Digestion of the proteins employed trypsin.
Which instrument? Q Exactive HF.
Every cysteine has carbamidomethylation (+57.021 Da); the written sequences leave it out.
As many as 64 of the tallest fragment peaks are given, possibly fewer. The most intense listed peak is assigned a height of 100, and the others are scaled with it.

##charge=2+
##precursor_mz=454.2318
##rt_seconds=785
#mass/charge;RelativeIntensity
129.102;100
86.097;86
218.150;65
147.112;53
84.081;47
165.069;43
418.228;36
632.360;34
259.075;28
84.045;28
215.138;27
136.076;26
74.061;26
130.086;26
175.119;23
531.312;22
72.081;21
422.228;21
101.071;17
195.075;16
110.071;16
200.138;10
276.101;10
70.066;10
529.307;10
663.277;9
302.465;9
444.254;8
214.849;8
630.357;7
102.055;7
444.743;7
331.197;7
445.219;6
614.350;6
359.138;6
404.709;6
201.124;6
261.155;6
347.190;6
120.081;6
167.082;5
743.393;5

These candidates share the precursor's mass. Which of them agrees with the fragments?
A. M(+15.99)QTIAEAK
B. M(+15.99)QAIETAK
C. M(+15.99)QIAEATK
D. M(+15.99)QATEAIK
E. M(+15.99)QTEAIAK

A, namely M(+15.99)QTIAEAK.

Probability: 0.99
Peak labels: y(1) (147.112), y(2) (218.150), y(3) (347.190), y(4) (418.228), y(5) (531.312), y(6) (632.360), b(2) (276.101), y(1)-H2O (129.102), y(1)-NH3 (130.086), y(2)-H2O (200.138), y(2)-NH3 (201.124), y(6)-H2O (614.350), y(7)-NH3 (743.393), b(2)-NH3 (259.075), b(3)-H2O (359.138), precursor-CH4SO^2+ (422.228), int TI (215.138), Imm-T (74.061), Imm-E-H2O (84.045), Imm-K-NH3 (84.081), Imm-L/I (86.097), Imm-Q (101.071), Imm-E (102.055)